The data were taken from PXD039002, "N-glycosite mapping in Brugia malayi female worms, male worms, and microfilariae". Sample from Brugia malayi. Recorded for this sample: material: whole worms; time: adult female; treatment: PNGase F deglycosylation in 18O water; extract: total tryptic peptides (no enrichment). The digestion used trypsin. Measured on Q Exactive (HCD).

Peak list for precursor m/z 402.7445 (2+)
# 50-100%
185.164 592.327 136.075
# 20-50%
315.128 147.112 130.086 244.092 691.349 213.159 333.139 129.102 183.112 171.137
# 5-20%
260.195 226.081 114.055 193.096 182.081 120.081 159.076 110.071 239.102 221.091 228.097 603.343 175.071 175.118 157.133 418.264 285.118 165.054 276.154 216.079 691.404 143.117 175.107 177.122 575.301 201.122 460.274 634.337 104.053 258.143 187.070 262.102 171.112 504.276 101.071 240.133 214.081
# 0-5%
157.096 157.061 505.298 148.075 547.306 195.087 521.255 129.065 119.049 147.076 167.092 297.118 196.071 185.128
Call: LVSSSAIK (firm, 99%)
Mods: none
Mass error: -1.0 ppm
Cleavages seen: 5 of 7
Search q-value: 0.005
Protein match: T-complex protein 1 subunit delta (Bma-cct-4, A0A1I9G4C8)
Protein's organism: Brugia malayi
Measured neutral mass: 803.474 Da
Order taken from the database: L1-V2, S5-A6
Fragment ions: 147.112 -> y1+, 260.195 -> y2+, 418.264 -> y4+, 505.298 -> y5+, 592.327 -> y6+, 213.159 -> b2+, 129.102 -> y1-H2O+, 130.086 -> y1-NH3+, 201.122 -> y4-NH3++, 575.301 -> y6-NH3+, 185.164 -> a2+, 244.092 -> int. SSS-H2O, 262.102 -> int. SSS, 333.139 -> int. SSSA